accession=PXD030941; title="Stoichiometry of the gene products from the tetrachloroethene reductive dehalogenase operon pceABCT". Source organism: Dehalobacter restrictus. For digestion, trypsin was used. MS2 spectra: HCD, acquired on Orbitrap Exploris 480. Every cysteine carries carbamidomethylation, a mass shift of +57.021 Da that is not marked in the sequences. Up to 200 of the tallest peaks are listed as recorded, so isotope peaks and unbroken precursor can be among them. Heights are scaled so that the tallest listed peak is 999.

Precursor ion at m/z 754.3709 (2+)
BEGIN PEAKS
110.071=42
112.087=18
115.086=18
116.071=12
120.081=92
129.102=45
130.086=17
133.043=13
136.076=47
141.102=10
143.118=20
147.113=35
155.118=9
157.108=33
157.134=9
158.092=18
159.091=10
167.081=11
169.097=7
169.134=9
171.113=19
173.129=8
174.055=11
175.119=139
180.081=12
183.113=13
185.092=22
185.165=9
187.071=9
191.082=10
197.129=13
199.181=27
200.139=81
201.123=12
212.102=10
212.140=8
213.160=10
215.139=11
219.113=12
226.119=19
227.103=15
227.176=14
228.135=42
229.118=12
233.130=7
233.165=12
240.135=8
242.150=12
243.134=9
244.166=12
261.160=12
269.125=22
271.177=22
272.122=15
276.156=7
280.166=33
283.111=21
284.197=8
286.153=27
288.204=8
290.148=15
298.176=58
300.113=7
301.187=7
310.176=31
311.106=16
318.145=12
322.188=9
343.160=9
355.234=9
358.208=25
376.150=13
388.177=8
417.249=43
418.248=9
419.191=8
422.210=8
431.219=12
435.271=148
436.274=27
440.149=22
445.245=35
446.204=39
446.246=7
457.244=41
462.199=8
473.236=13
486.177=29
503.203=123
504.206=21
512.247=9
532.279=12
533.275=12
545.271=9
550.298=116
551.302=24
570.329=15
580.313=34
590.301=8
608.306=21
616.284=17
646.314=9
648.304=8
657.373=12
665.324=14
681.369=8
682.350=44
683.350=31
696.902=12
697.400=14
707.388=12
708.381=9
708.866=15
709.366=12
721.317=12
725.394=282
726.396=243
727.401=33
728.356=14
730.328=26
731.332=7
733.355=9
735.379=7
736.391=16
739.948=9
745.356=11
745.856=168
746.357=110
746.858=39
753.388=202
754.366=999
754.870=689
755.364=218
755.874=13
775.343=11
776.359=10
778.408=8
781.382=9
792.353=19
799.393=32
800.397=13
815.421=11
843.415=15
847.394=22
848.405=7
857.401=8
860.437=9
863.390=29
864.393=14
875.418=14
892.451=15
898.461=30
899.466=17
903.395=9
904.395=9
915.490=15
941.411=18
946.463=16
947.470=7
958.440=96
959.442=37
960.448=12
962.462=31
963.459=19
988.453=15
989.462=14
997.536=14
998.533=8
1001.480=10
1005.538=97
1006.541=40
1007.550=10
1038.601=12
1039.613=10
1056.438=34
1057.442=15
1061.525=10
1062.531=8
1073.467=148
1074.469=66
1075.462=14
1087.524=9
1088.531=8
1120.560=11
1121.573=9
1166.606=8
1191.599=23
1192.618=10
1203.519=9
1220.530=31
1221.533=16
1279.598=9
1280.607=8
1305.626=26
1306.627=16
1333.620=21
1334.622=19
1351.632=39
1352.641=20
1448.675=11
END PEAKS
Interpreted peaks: imm. R-17 at 112.09; imm. F at 120.08; imm. C(cam) at 133.04; y1-18 at 157.11; y1-17 at 158.09; y1 at 175.12; internal AD at 187.07; internal IN-28 at 200.14; internal DI-28 at 201.12; internal IN at 228.14; internal DI at 229.12; internal FL-28 at 233.17; internal FL at 261.16; y2-17 at 271.18; y2 at 288.20; b2-17 at 300.11; internal DIN at 343.16; b3 at 388.18; b7^2 at 422.21; y3 at 435.27; y3 iso1 at 436.27; b4-17 at 486.18; b4 at 503.20; b4 iso1 at 504.21; y4-17 at 533.28; y4 at 550.30; y4 iso1 at 551.30; b5 at 616.28; y5-17 at 648.30; y5 at 665.32; b6 at 730.33; b6 iso1 at 731.33; p-17^2 at 745.86; p-17^2 iso1 at 746.36; p-17^2 iso2 at 746.86; p^2 at 754.37; p^2 iso1 at 754.87; y6 at 778.41; a7 at 815.42; b7 at 843.42; y7-17 at 875.42; y7 at 892.45; b8-17 at 941.41; b8 at 958.44; b8 iso1 at 959.44; b8 iso2 at 960.45; y8 at 1005.54; y8 iso1 at 1006.54; y8 iso2 at 1007.55; b9-17 at 1056.44; b9-17 iso1 at 1057.44; b9 at 1073.47; b9 iso1 at 1074.47; y9 at 1120.56; y9 iso1 at 1121.57; y10 at 1191.60; b10-17 at 1203.52; b10 at 1220.53; b10 iso1 at 1221.53; a11 at 1305.63; a11 iso1 at 1306.63; b11 at 1333.62; b11 iso1 at 1334.62; y11 at 1351.63; y11 iso1 at 1352.64
Candidates, best first:
1) RCADINLDDFLR: 99%
Modifications: only the fixed ones | Chemical formula: C63H102N20O21S | Calculated mass: 1506.7249 Da | Mass error: +1.5 ppm | Cleavages seen: 11 of 11 | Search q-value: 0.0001 | Protein's organism: Dehalobacter restrictus | Residues whose order the peaks leave open: none